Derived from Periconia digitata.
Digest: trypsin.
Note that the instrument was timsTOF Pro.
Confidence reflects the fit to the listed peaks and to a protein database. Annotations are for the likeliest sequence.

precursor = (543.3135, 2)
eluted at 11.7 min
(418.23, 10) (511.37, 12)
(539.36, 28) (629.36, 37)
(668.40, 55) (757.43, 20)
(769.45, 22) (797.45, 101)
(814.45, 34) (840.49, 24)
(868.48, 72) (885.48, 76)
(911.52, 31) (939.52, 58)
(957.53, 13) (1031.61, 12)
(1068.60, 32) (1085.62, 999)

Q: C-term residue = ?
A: K, lysine.

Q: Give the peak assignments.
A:
  418.23 y4
  539.36 b5
  668.40 b6
  797.45 b7
  868.48 b8
  939.52 b9
  911.52 y9-18
  511.37 a5
  769.45 a7
  840.49 a8
  1085.62 prec

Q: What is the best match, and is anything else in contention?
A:
* RVAVLEEAAK | 0.99
Likely also present: AQAGQGGIGGIR/2 at m/z 542.79, with y7 629.36, y8 757.43, y9 814.45, y10 885.48